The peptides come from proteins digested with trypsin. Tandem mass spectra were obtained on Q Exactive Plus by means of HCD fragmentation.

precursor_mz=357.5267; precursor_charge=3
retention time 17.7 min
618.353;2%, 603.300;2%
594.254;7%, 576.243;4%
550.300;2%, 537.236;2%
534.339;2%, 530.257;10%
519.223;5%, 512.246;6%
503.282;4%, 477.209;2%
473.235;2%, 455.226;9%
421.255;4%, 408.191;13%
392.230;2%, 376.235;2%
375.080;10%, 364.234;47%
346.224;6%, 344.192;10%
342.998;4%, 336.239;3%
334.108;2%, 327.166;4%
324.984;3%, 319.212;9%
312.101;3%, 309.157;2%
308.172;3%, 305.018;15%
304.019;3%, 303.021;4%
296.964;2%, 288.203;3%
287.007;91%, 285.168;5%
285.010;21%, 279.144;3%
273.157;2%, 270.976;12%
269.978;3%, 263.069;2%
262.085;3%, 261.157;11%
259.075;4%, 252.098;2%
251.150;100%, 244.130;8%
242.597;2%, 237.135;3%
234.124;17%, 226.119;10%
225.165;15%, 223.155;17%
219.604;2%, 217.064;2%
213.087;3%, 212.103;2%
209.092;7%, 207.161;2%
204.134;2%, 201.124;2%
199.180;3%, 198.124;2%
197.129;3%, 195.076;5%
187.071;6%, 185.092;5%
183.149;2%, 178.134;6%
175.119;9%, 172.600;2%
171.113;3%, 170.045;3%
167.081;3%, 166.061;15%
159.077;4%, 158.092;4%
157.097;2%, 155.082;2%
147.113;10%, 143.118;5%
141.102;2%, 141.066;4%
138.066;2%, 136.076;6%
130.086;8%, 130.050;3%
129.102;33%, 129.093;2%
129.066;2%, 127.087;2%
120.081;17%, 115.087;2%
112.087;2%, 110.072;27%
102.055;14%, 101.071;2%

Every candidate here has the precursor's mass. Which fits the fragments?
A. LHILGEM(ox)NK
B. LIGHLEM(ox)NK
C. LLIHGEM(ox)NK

The answer is A. The counts of b and y ions that match are 8 for A, 6 for B and 6 for C.

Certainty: 0.99
Fragment assignments: y1 (147.113), y2 (261.157), y3 (408.191), y4 (537.236), y5 (594.254), b2 (251.150), b3 (364.234), b5 (534.339), y1-H2O (129.102), y1-NH3 (130.086), y2-NH3 (244.130), y3-CH4SO (344.192), y4-CH4SO (473.235), y4-H2O (519.223), y5-CH4SO (530.257), y5-H2O (576.243), b3-H2O (346.224), a2 (223.155), a3 (336.239), int GEM(ox) (334.108), int HILG (421.255), Imm-E (102.055), Imm-H (110.072)